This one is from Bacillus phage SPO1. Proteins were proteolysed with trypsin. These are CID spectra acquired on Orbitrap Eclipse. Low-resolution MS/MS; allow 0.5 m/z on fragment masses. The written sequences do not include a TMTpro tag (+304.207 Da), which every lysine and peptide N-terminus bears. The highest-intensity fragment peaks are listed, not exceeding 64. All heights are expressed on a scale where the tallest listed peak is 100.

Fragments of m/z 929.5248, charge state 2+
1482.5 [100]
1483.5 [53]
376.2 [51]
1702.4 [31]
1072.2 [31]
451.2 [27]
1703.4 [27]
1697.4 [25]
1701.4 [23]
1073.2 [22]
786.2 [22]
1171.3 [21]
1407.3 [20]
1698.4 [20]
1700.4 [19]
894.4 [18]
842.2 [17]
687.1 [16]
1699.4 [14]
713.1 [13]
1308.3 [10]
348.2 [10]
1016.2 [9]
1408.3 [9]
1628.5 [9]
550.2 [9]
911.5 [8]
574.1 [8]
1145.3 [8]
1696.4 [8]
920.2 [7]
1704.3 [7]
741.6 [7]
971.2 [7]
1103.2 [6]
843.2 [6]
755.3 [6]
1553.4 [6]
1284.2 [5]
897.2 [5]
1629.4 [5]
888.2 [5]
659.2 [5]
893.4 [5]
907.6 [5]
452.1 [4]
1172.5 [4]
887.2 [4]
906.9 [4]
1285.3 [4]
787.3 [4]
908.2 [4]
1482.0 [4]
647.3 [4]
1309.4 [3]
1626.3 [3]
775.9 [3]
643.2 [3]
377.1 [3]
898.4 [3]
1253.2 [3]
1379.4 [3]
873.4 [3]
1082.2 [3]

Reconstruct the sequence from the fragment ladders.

Precursor neutral mass is 1857.035 Da (m/z 929.5248, charge state 2+).

y ladder, starting at 19.018 for water plus a proton, read from the C-terminus:
y1 451.2: +432.2 = K(+304.21)
y2 550.2: +99.0 = V
y3 713.1: +162.9 = perhaps Y
y4 842.2: +129.1 = E
y5 971.2: +129.0 = E
y6 1072.2: +101.0 = T
y7 1171.3: +99.1 = V
y 1482.5: +311.2 = an unread stretch
Difference between MH+ and the last y ion: 375.5 = A with the terminal +304.21

Series: b; read from: N-terminus; start: a proton (1.007):
b1 376.2: +375.2 = A with the terminal +304.21
b3 574.1: +197.9 = perhaps P + T, or V + V (order unknown)
b4 687.1: +113.0 = L/I
b5 786.2: +99.1 = V
b6 887.2: +101.0 = T
b7 1016.2: +129.0 = E
b8 1145.3: +129.1 = E
b9 1308.3: +163.0 = perhaps Y
b10 1407.3: +99.0 = V
Interval from the last b ion to the full peptide (MH+ less H2O): 432.7 = K(+304.21)

So far the sequence reads A[gap 197.9]LVTEE[gap 163.0]VK, with masses in place of the unread parts. I and L are not distinguished.

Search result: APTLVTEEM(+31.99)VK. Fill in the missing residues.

PT accounts for the 197.9 gap (calc. 198.100).
M(+31.99) accounts for the 163.0 gap (calc. 163.030).
Total: 1857.041 Da calculated, 1857.035 Da from the precursor.

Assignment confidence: 0.90
What each peak is: 348.2 a1+ or y3-H2O++, 376.2 b1+, 377.1 b1+ isotope, 451.2 y1+, 452.1 y1+ isotope, 550.2 y2+, 574.1 b3+, 659.2 a4+, 687.1 b4+, 713.1 y3+, 741.6 y10++, 786.2 b5+, 787.3 b5+ isotope, 842.2 y4+, 843.2 y4+ isotope, 887.2 b6+, 920.2 parent-H2O++, 971.2 y5+, 1016.2 b7+, 1072.2 y6+, 1073.2 y6+ isotope, 1145.3 b8+, 1171.3 y7+, 1172.5 y7+ isotope, 1308.3 b9+, 1309.4 b9+ isotope, 1407.3 b10+, 1408.3 b10+ isotope, 1482.5 y10+, 1483.5 y10+ isotope